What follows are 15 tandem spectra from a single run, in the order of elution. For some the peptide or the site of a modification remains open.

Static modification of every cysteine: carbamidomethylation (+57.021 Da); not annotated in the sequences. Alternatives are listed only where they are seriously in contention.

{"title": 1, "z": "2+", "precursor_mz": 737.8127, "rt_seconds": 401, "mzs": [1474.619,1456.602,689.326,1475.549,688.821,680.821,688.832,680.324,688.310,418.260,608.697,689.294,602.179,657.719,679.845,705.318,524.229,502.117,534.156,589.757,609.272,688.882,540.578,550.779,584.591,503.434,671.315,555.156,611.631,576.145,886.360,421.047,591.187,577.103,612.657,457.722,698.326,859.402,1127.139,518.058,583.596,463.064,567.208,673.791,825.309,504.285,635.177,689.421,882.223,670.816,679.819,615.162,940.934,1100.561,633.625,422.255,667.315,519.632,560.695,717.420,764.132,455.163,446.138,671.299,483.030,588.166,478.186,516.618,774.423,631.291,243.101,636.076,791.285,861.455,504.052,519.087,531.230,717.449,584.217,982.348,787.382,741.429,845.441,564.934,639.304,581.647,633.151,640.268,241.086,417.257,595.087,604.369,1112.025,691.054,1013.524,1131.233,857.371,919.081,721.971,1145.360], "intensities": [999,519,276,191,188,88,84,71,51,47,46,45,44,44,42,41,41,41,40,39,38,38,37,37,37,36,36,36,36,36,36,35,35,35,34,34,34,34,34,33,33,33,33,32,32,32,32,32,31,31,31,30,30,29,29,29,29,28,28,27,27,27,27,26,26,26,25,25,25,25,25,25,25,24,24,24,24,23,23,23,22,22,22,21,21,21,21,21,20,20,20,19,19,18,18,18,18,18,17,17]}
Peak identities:
417.257	y3
504.285	y4
774.423	y7
861.455	y8
241.086	b2-H2O
688.821	precursor-H3PO4++
1474.619	precursor
Sequences that fit: {"EES[Phospho]TSSGNVSNRK": "weak", "EESTS[Phospho]SGNVSNRK": "very weak", "EEST[Phospho]SSGNVSNRK": "very weak"}
The peaks do not settle the modification site.
From protein: Transcription elongation factor A protein 1 (TCEA1, P23193)
Organism: Homo sapiens
Neutral mass: 1473.611 Da

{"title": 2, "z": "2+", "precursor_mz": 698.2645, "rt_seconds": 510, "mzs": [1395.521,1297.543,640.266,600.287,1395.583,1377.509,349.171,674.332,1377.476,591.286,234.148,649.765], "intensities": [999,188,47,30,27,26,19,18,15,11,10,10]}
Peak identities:
234.148	y2
349.171	y3
674.332	y6
1395.521	precursor
Sequences that fit: {"S[Phospho]RSGSS[Phospho]PEVDSK": "very weak", "SRS[Phospho]GSS[Phospho]PEVDSK": "very weak", "SRSGS[Phospho]S[Phospho]PEVDSK": "very weak", "S[Phospho]RSGS[Phospho]SPEVDSK": "very weak"}
The peaks do not settle the modification site.
Neutral mass: 1394.514 Da

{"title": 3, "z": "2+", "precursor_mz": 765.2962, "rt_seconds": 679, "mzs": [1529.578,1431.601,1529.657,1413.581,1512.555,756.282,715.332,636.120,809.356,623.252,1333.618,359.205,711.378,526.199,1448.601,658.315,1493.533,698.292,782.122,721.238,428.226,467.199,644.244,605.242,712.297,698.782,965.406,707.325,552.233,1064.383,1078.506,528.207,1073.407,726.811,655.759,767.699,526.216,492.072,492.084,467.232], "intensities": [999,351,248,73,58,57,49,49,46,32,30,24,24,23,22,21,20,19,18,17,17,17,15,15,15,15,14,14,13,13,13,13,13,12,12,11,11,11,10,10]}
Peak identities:
359.205	y3
526.199	y4
712.297	y6
809.356	y7
644.244	y11++
467.199	b4
721.238	b6
428.226	y4-H3PO4
711.378	y7-H3PO4
965.406	y9-H3PO4
623.252	b6-H3PO4
1073.407	b10-H3PO4
756.282	precursor-H2O++
1529.578	precursor
Sequences that fit: {"NQSHSS[Phospho]PSVS[Phospho]PSR": "weak", "NQSHS[Phospho]SPSVS[Phospho]PSR": "very weak"}
The peaks do not settle the modification site.
From protein: E3 ubiquitin-protein ligase RBBP6 (RBBP6, Q7Z6E9)
Organism: Homo sapiens
Neutral mass: 1528.578 Da

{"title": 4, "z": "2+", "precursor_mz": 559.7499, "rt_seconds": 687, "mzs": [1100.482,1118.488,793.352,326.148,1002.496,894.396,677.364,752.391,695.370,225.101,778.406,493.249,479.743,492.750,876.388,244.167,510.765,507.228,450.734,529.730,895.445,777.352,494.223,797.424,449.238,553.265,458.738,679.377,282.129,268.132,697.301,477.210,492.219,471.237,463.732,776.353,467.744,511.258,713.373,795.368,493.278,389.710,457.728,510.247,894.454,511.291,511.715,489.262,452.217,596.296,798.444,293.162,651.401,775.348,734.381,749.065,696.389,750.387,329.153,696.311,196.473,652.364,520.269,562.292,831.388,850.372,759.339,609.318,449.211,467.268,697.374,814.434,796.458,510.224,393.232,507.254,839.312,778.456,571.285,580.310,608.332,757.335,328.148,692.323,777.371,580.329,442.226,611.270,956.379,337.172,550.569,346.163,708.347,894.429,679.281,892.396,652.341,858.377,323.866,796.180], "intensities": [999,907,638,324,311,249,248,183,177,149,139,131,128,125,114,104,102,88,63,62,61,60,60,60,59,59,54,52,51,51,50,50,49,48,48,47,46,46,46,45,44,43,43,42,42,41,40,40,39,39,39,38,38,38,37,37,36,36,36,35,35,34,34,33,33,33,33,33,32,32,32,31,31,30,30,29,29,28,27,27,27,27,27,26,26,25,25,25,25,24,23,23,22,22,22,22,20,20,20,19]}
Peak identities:
244.167	y2
793.352	y7
894.396	y8
225.101	b2
326.148	b3
510.224	b5
511.291	y5-H3PO4
679.281	y6-NH3
695.370	y7-H3PO4
775.348	y7-H2O
876.388	y8-H2O
507.228	y9-H2O++
492.219	b5-H2O
777.352	b8-H3PO4
510.765	precursor-H3PO4++
1118.488	precursor
Sequences that fit: {"SHTPSPTS[Phospho]PK": "moderate", "SHTPS[Phospho]PTSPK": "very weak", "SHTPSPT[Phospho]SPK": "very weak"}
The peaks do not settle the modification site.
From protein: Adenylyl cyclase-associated protein 2 (CAP2, P40123)
Organism: Homo sapiens
Neutral mass: 1117.485 Da

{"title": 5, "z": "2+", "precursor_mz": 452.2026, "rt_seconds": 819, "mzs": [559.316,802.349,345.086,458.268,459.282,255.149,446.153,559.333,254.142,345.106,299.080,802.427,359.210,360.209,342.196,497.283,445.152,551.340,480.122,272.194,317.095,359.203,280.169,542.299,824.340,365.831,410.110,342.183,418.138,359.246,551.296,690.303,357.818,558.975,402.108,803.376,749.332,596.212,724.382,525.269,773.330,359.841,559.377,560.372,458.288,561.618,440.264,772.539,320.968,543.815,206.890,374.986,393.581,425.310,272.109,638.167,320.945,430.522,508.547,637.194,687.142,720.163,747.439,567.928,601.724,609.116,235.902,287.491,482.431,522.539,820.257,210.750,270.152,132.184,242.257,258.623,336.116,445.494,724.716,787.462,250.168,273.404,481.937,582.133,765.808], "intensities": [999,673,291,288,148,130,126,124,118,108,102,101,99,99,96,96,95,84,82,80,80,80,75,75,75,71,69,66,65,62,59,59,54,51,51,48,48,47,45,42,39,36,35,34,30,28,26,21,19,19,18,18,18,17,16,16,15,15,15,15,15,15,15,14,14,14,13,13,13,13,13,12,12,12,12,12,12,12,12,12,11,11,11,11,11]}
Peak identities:
359.203	y3
458.268	y4
559.316	y5
802.349	y6
345.086	b2
255.149	y2-NH3
342.183	y3-NH3
440.264	y4-H2O
542.299	y5-NH3
317.095	a2
418.138	a3
Sequences that fit: {"TY[Phospho]TVSPR": "strong"}
Formula: C36H59N10O15P
From protein: G protein-regulated inducer of neurite outgrowth 1 (GPRIN1, Q7Z2K8)
Organism: Homo sapiens
Neutral mass: 902.391 Da
Stretches of unproven order: S5-R7

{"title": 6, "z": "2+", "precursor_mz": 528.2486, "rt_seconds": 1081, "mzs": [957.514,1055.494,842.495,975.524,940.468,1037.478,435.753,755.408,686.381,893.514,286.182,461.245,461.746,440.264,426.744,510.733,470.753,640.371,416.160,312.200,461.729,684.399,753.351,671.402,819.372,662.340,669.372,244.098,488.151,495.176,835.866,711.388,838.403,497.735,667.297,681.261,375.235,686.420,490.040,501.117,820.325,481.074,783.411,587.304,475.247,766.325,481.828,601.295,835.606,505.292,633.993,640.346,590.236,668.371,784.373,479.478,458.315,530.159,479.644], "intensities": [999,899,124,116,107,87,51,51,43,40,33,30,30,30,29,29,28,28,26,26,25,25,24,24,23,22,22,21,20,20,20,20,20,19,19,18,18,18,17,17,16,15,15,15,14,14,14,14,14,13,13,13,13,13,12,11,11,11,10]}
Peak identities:
375.235	y3
784.373	y6
940.468	y7
681.261	b5
686.381	y6-H3PO4
842.495	y7-H3PO4
461.729	y7-H2O++
783.411	b7-H3PO4
1055.494	precursor
Sequences that fit: {"DRLS[Phospho]ETVR": "moderate", "DRLSET[Phospho]VR": "very weak"}
The peaks do not settle the modification site.
From protein: Lymphoid-specific helicase (HELLS, Q9NRZ9)
Organism: Homo sapiens
Neutral mass: 1054.483 Da

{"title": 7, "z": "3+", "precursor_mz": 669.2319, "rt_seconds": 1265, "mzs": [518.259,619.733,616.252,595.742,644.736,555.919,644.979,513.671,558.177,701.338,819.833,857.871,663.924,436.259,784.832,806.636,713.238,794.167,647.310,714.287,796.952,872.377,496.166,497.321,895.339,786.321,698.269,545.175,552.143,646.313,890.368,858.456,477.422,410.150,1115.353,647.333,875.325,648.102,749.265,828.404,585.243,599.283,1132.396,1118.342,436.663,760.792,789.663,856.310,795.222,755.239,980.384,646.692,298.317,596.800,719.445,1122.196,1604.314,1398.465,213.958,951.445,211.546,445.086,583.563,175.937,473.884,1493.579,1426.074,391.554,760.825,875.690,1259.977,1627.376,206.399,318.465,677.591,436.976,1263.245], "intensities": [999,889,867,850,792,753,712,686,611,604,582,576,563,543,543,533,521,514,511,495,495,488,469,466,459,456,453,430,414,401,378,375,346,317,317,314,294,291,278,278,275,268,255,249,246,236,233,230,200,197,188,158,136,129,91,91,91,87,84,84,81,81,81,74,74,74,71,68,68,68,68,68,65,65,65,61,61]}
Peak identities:
518.259	y4
646.313	y5
585.243	b5
714.287	b6
436.663	y6-NH3++
1115.353	y7-NH3
558.177	y7-NH3++
856.310	b7-H2O
Sequences that fit: {"FHGDQECY[Phospho]Y[Phospho]QDDLR": "strong"}
Formula: C79H110N22O34P2S
From protein: Transcription initiation factor TFIID subunit 5 (TAF5, Q15542)
Organism: Homo sapiens
Neutral mass: 2004.674 Da
Stretches of unproven order: F1-Q5, C7-Y9, D11-R14

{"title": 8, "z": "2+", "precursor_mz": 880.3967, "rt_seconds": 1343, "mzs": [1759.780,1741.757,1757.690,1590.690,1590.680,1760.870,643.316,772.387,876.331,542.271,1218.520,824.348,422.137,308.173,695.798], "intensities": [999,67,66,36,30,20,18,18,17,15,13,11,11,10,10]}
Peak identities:
876.331	y6
1218.520	y9
308.173	b3
542.271	b5
643.316	b6
1759.780	precursor
Sequences that fit: {"LGHYATQLQNTY[Phospho]DR": "moderate", "LGHYATQLQNT[Phospho]YDR": "very weak"}
The peaks do not settle the modification site.
From protein: Signal transducer and activator of transcription 5B (STAT5B, P51692)
Organism: Homo sapiens
Neutral mass: 1758.779 Da

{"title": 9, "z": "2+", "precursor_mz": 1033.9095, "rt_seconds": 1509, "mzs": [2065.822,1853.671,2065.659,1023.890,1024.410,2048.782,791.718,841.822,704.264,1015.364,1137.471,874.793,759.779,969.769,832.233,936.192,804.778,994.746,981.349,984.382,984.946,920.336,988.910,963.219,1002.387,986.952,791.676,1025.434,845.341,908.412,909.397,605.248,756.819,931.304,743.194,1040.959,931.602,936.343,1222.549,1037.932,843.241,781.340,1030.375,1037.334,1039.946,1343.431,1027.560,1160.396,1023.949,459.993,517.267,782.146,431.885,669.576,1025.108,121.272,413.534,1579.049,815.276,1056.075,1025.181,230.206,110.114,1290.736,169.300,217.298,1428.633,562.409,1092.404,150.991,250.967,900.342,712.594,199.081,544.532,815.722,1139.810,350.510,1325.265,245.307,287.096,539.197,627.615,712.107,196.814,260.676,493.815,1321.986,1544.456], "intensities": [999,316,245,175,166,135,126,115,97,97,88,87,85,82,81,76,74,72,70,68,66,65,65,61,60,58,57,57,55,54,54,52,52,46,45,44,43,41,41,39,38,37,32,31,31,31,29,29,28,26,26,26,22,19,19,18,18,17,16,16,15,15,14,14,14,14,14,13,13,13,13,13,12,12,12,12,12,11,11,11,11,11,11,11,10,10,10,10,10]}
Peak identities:
908.412	y8
1853.671	y15
984.382	y16++
931.304	b7
1030.375	b8
1002.387	a8
Sequences that fit: {"VNCY[Phospho]GQEVESMETPESK": "strong"}
Formula: C81H128N21O36PS2
From protein: Zinc finger and BTB domain-containing protein 14 (ZBTB14, O43829)
Organism: Homo sapiens
Neutral mass: 2065.804 Da
Stretches of unproven order: C3-E7, S10-K17

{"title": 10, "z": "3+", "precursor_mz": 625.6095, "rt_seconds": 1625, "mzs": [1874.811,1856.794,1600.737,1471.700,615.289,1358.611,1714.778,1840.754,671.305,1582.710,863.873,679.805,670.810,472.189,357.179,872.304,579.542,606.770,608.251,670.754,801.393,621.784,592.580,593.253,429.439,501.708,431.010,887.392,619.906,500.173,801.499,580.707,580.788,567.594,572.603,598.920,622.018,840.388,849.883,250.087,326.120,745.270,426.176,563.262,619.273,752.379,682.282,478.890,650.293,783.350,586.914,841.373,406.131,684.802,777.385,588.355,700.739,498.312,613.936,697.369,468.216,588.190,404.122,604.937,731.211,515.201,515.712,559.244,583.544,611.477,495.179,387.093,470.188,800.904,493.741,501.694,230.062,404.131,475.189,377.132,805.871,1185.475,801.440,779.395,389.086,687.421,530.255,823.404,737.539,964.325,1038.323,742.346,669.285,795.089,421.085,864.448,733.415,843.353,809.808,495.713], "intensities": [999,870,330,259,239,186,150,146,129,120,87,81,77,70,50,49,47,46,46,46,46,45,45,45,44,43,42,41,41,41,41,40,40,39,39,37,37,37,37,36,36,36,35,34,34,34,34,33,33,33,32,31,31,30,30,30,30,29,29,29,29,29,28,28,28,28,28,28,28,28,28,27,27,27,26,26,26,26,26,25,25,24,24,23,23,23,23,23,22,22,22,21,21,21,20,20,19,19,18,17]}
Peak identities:
493.741	y7++
615.289	y9++
1358.611	y10
679.805	y10++
1471.700	y11
1600.737	y12
1714.778	y13
404.122	b3
606.770	y9-NH3++
670.810	y10-H2O++
671.305	y10-NH3++
1582.710	y12-H2O
387.093	b3-NH3
500.173	b4-NH3
872.304	b7-NH3
700.739	b10-NH3++
1874.811	precursor
357.179	internal NEL
Sequences that fit: {"CNELENERY[Phospho]EAIVR": "strong"}
Formula: C74H120N23O30PS
From protein: Sodium channel and clathrin linker 1 (SCLT1, Q96NL6)
Organism: Homo sapiens
Neutral mass: 1873.807 Da
Stretches of unproven order: N6-E7, R8-R14

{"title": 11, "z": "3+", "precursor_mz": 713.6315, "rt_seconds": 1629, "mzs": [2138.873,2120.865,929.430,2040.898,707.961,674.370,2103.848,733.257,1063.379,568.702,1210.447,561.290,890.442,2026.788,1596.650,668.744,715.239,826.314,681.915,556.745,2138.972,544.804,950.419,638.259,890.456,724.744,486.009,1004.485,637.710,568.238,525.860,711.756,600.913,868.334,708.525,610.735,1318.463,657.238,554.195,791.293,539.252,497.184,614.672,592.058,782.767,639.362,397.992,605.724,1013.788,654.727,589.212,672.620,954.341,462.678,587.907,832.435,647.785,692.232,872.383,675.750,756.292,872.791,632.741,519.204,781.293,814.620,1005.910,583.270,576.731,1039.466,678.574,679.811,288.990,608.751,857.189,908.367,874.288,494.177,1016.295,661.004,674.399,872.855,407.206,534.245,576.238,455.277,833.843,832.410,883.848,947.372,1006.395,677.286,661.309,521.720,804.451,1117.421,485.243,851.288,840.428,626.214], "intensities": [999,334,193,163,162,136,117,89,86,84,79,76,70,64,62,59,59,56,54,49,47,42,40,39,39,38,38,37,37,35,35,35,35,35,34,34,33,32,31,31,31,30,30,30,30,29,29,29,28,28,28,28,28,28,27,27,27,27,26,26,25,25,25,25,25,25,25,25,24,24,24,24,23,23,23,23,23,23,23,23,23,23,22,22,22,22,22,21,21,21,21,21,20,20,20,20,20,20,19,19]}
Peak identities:
561.290	y5
674.370	y6
890.442	y8
1004.485	y9
668.744	b11++
733.257	b12++
947.372	y16-NH3++
661.309	b6-H2O
908.367	b8-H3PO4
519.204	b9-H3PO4++
576.238	b10-H3PO4++
1318.463	b11-H2O
724.744	b12-NH3++
781.293	b13-NH3++
833.843	b15-H3PO4++
707.961	precursor-NH3+++
2138.873	precursor
Sequences that fit: {"LDQANHS[Phospho]CENSELADLDK": "strong"}
Formula: C82H132N25O38PS
From protein: Enhancer of polycomb homolog 2 (EPC2, Q52LR7)
Organism: Homo sapiens
Neutral mass: 2137.873 Da
Stretches of unproven order: L1-E9, A14-K18

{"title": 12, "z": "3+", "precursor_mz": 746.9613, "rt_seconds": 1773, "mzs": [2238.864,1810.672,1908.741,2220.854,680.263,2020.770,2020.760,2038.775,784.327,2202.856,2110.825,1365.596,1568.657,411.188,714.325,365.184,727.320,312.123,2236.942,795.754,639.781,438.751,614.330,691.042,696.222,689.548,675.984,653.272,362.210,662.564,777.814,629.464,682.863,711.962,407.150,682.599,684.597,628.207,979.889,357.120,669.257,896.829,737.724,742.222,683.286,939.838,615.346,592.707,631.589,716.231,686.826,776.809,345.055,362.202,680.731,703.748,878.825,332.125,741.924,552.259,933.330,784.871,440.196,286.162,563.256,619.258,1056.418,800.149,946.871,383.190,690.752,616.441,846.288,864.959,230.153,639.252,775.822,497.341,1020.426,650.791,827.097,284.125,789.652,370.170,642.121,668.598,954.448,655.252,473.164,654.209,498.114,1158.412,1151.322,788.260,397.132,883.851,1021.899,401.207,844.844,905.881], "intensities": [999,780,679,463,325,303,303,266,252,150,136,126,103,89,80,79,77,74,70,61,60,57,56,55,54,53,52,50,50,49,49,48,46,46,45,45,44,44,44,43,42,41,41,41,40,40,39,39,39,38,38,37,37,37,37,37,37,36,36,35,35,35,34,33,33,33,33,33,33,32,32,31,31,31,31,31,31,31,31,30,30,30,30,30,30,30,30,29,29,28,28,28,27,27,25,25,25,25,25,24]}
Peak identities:
563.256	y4
639.781	y10++
1365.596	y11
683.286	y11++
784.327	y13++
1810.672	y14
2038.775	y16
680.263	y16+++
939.838	b16++
775.822	y13-NH3++
896.829	y14-H2O++
946.871	y15-NH3++
2020.770	y16-H2O
312.123	b3-H2O
411.188	b4-H2O
654.209	b5-H2O
1158.412	b10-H2O
2238.864	precursor
Sequences that fit: {"EAEVY[Phospho]DSSQSHESFSDWR": "strong"}
Formula: C92H128N25O39P
From protein: A-kinase anchor protein 9 (AKAP9, Q99996)
Organism: Homo sapiens
Neutral mass: 2237.862 Da
Stretches of unproven order: E1-A2, E3-V4, D6-S7, Q9-F14, S15-D16, W17-R18

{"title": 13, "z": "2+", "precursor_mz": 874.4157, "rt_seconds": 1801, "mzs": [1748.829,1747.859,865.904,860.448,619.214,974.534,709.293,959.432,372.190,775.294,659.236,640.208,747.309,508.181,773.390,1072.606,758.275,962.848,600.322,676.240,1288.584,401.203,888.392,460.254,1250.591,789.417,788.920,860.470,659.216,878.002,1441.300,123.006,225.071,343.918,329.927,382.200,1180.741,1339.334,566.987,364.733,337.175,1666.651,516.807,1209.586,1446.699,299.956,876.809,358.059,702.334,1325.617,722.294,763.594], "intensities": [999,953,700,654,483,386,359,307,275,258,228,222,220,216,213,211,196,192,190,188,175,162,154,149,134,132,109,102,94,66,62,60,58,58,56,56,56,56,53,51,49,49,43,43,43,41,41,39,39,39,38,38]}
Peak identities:
460.254	y4
789.417	y7
860.448	y8
1072.606	y10
619.214	b5
676.240	b6
775.294	b7
888.392	b8
959.432	b9
1288.584	b12
372.190	y3-NH3
659.216	b6-NH3
758.275	b7-NH3
747.309	a7
865.904	precursor-NH3++
401.203	internal LASE
Sequences that fit: {"CSQDQGVLASELAQNK": "strong"}
Formula: C70H118N22O28S
From protein: Coiled-coil domain-containing protein 86 (CCDC86, Q9H6F5)
Organism: Homo sapiens
Neutral mass: 1746.817 Da
Stretches of unproven order: C1-Q5, S10-L12, A13-K16

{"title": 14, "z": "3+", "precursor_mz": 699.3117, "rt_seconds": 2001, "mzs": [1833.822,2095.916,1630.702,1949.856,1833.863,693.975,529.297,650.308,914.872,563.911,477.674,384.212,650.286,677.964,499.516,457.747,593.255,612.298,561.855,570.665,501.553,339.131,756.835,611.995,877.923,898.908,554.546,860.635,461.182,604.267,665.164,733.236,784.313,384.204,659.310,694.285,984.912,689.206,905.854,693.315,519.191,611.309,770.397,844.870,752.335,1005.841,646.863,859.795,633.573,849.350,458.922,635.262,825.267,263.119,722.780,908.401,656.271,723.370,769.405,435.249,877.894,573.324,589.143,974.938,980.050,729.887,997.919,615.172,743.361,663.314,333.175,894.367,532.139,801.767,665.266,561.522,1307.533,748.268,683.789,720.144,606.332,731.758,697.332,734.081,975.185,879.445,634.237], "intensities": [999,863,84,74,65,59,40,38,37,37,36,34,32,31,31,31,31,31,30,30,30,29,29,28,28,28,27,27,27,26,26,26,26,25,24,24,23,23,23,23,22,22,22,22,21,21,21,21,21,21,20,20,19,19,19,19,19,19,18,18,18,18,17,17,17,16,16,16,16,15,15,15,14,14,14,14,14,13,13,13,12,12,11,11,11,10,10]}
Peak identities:
333.175	y3
529.297	y5
384.204	y7++
457.747	y8++
1833.822	y15
974.938	y16++
650.286	y16+++
665.266	b10++
784.313	b12++
908.401	y15-H2O++
693.315	precursor-H2O+++
2095.916	precursor
Sequences that fit: {"FDPY[Phospho]EHEALFHTPVEGK": "strong"}
Formula: C94H131N22O31P
From protein: GrpE protein homolog 1, mitochondrial (GRPEL1, Q9HAV7)
Organism: Homo sapiens
Neutral mass: 2094.913 Da
Stretches of unproven order: P3-L9, H11-T12, P13-V14, E15-K17

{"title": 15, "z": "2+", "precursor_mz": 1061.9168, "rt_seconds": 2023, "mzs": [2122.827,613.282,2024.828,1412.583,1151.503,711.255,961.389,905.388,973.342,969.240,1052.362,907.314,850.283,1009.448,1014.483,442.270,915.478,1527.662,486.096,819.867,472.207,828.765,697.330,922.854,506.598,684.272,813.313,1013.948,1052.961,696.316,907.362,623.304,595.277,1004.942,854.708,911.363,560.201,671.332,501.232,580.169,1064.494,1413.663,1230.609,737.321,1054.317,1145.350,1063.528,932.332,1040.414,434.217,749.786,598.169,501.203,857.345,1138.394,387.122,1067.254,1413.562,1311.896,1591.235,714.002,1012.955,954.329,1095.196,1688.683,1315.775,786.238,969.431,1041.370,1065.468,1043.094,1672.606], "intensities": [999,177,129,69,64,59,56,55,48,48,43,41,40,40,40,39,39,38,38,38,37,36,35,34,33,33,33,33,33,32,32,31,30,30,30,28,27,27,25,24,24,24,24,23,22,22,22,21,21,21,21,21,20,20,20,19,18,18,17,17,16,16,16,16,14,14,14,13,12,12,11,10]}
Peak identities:
737.321	y7
1151.503	y11
1412.583	y13
819.867	y15++
598.169	b5
711.255	b6
969.431	y18-H2O++
387.122	b4-H3PO4
580.169	b5-H2O
613.282	b6-H3PO4
954.329	b8-H2O
961.389	b9-H3PO4
1041.370	b9-H2O
1138.394	b10-H2O
2122.827	precursor
Sequences that fit: {"S[Phospho]DSDLLTCSPTEDATMGSR": "weak", "SDS[Phospho]DLLTCSPTEDATMGSR": "very weak"}
The peaks do not settle the modification site.
From protein: Ankyrin repeat and SAM domain-containing protein 1A (ANKS1A, Q92625)
Organism: Homo sapiens
Neutral mass: 2121.819 Da

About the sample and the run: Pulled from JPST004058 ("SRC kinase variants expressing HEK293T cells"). The sample derives from Homo sapiens. Experimental condition: strain: HEK293T; material: cell lysate; extract: TiO2 phosphopeptide enrichment. Digested with trypsin.